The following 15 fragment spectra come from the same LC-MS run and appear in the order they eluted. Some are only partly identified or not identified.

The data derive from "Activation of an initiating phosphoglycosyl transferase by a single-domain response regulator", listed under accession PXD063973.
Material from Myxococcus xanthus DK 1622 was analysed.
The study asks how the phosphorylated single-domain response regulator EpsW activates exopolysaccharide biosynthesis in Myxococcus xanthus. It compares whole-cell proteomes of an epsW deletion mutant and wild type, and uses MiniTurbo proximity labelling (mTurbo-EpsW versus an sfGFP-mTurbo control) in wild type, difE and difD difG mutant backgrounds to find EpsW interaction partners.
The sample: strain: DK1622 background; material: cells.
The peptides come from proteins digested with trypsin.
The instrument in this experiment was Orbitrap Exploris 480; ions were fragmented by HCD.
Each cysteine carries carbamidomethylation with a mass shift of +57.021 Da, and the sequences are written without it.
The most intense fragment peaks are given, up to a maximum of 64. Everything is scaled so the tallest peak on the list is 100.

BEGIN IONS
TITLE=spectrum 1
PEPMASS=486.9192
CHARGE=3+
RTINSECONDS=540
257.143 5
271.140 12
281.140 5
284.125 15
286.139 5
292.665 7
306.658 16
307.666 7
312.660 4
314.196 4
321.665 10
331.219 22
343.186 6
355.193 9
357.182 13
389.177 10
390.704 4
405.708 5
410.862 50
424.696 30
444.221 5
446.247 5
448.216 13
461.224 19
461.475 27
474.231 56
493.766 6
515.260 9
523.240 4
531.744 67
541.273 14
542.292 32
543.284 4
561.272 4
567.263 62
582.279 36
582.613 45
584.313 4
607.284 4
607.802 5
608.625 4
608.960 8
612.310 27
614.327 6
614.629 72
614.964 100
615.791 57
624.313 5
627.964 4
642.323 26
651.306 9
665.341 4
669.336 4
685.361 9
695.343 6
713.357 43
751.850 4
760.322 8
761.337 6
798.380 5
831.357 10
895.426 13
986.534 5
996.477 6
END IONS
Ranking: no reliable match
Several fragments fit a peptide of similar m/z: TPSRAEAPADVASEDDRR/4 at m/z 486.49, with b3+ 286.139; y2+ 331.219; y3+ 446.247; y4+ 561.272; b6+ 642.323; b7+ 713.357; b10+ 996.477

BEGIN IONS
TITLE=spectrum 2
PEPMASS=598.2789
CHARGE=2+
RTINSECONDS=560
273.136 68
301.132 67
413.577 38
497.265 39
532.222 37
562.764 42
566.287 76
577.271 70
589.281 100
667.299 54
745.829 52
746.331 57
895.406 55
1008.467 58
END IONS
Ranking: not identified

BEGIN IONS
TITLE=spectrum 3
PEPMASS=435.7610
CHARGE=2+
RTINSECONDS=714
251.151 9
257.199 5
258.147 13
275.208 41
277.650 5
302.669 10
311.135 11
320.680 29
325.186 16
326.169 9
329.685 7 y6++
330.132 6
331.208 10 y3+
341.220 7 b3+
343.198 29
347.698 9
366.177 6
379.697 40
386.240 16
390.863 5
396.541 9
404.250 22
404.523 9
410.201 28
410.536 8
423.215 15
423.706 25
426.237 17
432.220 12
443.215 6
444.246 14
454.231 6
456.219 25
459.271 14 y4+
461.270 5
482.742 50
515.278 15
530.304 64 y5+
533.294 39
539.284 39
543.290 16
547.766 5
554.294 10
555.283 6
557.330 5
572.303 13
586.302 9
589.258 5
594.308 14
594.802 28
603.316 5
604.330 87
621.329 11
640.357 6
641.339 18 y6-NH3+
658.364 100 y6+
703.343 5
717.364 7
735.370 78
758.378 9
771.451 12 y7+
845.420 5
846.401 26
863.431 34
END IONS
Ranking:
* VLQAQVGR, probability 0.85
Probable second peptide in the scan: TQITQMAEEKK/3 at m/z 436.22, with y2+ 275.208; b3+ 343.198; y3+ 404.250; b4+ 444.246; y4+ 533.294; b5+ 572.303; y5+ 604.330; b6+ 703.343; y6+ 735.370; y7+ 863.431

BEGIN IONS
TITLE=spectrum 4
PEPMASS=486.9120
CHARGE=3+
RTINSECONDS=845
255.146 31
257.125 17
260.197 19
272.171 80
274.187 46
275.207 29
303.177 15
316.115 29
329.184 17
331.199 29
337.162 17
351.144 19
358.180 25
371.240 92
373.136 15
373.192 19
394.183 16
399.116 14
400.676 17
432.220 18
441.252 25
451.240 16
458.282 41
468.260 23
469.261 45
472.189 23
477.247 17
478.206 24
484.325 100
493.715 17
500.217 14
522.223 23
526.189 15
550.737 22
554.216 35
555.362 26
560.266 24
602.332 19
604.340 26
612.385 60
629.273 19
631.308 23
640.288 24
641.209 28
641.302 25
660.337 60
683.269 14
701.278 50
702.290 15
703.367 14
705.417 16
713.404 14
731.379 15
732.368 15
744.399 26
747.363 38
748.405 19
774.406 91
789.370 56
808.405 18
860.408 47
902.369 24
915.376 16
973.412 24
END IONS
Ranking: not identified

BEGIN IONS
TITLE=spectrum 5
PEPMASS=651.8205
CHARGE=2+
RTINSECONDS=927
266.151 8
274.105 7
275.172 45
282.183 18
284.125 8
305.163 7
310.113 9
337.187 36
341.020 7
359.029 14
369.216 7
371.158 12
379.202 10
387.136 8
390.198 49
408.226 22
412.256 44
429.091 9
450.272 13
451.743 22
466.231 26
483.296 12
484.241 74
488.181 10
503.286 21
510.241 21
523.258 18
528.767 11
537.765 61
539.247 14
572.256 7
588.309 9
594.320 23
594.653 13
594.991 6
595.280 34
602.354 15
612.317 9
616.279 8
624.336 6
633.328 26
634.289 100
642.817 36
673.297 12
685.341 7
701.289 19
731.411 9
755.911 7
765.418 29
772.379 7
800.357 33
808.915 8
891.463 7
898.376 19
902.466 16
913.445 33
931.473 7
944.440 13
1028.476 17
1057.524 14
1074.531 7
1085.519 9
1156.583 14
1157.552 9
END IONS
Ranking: no confident match

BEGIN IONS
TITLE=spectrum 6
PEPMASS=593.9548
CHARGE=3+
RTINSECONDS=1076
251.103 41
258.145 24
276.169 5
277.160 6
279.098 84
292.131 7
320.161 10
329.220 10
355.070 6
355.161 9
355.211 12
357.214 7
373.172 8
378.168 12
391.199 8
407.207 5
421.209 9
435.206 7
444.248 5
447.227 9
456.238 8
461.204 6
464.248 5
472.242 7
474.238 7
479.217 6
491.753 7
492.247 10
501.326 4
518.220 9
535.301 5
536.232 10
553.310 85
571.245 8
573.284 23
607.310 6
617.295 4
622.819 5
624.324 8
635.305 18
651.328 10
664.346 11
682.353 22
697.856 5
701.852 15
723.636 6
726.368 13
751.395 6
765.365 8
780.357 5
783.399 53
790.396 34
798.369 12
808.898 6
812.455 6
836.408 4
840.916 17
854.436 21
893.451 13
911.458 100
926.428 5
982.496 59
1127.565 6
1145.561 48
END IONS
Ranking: no reliable match

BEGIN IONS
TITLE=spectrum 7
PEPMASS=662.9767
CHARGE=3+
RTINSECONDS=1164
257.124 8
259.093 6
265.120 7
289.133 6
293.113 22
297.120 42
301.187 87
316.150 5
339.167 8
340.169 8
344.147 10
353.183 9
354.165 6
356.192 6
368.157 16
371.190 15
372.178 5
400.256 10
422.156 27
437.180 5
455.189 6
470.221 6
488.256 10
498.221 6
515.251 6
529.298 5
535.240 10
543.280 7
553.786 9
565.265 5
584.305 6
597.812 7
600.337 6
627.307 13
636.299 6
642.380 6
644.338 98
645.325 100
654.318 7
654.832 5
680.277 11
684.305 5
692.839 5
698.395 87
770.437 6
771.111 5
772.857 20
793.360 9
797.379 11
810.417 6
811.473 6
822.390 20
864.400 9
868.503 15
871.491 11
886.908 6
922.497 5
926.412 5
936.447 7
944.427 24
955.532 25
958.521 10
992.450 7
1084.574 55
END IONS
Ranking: not identified
Several fragments fit a peptide of similar m/z: LQESGLPLGQQR/2 at m/z 663.36, with b3+ 371.190; y4+ 488.256; y6+ 698.395; y7+ 811.473; y8+ 868.503; y9+ 955.532; y10+ 1084.574

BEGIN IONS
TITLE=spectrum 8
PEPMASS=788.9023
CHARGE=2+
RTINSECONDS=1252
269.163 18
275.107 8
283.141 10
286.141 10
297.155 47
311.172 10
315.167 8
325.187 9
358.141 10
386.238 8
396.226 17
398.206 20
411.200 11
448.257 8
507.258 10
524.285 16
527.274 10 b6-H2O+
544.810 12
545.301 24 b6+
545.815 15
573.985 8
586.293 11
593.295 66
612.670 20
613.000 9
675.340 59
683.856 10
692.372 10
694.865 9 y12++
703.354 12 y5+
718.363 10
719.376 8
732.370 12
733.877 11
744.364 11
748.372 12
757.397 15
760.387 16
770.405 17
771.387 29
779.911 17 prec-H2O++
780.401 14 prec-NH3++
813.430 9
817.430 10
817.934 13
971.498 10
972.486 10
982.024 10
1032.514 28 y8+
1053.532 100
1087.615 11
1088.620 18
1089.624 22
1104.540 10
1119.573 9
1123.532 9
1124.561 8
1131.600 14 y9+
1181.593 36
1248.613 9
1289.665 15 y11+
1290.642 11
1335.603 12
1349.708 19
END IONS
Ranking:
* STVGTVTEVHDYLR, probability 0.60

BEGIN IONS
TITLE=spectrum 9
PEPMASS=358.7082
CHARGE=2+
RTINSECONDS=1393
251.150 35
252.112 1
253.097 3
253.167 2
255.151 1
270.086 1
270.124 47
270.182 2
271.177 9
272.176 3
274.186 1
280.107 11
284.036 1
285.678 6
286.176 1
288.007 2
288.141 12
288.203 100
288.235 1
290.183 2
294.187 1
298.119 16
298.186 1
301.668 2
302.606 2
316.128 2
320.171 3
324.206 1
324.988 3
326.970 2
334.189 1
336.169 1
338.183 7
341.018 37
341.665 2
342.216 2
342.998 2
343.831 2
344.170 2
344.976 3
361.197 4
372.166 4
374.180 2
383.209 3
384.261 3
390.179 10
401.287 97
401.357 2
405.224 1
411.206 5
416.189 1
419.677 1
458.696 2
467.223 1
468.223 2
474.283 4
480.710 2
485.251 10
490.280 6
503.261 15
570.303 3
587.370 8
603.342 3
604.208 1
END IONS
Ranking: none found

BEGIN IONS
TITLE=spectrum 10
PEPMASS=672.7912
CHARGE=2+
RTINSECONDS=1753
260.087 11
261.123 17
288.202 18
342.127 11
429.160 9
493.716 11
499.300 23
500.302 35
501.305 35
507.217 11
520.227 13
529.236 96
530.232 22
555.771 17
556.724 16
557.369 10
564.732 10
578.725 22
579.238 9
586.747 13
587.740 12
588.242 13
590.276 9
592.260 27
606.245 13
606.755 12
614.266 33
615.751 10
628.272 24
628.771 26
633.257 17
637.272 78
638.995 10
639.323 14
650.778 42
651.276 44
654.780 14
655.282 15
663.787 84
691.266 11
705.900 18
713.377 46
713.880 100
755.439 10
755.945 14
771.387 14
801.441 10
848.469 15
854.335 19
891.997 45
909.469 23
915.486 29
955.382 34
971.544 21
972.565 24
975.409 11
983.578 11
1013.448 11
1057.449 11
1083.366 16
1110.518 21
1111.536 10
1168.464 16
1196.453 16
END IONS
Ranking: no peptide assigned

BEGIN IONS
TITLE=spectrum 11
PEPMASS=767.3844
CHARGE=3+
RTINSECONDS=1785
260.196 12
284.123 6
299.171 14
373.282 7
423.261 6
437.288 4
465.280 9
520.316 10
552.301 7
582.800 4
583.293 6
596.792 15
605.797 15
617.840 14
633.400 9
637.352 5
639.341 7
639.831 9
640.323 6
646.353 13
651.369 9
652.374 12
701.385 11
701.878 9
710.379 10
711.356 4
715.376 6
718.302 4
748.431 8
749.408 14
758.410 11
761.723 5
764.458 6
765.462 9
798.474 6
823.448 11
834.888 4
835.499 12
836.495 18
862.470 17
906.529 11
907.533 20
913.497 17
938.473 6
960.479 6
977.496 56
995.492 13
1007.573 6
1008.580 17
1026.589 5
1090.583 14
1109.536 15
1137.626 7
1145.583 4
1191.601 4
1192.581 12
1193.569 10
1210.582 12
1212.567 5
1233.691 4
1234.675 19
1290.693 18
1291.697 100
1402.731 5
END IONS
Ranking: no confident match
Several fragments fit a peptide of similar m/z: LQGPETAAIVEYIK/2 at m/z 766.42, with y2+ 260.196; b3+ 299.171; y3+ 423.261; y4+ 552.301; y5+ 651.369; y6+ 764.458; y8+ 906.529; y9+ 1007.573; y12+ 1290.693

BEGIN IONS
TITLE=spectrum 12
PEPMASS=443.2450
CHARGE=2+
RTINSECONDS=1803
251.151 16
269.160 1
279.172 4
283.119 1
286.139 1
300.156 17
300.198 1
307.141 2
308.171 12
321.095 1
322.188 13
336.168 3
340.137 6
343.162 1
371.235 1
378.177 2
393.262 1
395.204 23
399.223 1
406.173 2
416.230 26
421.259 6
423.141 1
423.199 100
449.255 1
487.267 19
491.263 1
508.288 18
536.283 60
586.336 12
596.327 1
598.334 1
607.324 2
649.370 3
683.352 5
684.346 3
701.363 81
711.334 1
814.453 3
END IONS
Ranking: no reliable match

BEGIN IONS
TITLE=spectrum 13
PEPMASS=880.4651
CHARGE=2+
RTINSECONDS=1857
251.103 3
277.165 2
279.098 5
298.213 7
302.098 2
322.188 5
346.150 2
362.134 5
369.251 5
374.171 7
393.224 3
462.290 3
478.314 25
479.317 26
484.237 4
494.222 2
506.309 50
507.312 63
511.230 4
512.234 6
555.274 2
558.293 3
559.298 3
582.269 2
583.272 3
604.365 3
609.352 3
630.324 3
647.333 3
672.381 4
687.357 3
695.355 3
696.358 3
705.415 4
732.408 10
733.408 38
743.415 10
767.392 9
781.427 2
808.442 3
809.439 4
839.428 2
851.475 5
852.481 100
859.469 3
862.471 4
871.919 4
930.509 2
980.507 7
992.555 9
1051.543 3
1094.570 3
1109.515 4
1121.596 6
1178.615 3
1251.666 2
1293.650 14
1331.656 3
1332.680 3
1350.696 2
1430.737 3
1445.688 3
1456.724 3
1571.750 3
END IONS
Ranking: no peptide assigned

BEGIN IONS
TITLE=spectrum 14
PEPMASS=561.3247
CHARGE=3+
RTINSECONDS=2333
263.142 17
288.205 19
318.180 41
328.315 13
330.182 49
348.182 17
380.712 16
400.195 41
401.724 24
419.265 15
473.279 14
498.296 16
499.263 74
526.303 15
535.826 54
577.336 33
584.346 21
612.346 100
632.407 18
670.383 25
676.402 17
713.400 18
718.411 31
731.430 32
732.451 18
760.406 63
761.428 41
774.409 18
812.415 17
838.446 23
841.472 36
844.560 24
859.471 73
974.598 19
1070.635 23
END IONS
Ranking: no peptide assigned

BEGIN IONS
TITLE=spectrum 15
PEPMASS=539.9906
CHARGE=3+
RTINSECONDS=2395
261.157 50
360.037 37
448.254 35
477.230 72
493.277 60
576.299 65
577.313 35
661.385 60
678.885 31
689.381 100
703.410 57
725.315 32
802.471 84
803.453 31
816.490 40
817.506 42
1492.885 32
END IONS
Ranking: unknown